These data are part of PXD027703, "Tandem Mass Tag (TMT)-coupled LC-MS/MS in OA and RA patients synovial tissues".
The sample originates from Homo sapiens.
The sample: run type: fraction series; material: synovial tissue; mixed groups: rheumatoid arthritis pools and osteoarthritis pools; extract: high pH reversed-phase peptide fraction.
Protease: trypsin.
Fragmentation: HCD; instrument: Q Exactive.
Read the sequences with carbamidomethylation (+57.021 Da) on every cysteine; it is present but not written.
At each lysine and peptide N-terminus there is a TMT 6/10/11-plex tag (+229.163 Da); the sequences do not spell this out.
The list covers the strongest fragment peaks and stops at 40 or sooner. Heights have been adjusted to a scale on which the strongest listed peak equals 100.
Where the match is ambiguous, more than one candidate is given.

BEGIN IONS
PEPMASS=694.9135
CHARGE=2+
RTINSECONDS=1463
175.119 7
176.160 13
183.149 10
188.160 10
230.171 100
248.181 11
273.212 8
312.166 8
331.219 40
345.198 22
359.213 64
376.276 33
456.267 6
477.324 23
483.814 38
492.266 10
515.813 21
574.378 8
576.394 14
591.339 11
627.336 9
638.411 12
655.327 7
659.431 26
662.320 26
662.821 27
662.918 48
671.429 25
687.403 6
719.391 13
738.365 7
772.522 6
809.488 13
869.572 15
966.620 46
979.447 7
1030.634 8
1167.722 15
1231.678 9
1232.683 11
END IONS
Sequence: EPPIM[Oxidation]VTK
Assignment confidence: very high, 98%
Mods: oxidation on M5; Molecular formula: C57[13C]8H111N11[15N]2O17S; Intensity explained: 60%; Bonds covered: 5 of 7; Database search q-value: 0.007; Species: Homo sapiens; Observed mass: 1387.812 Da; Stretches of unproven order: P3-M5
What each peak is:
376.276,y1+
477.324,y2+
576.394,y3+
515.813,y7++
359.213,b1+
456.267,b2+
659.431,y4-CH4SO+
869.572,y6-CH4SO+
966.620,y7-CH4SO+
483.814,y7-CH4SO++
331.219,a1+
662.918,precursor-CH4SO++
230.171,cleaved tag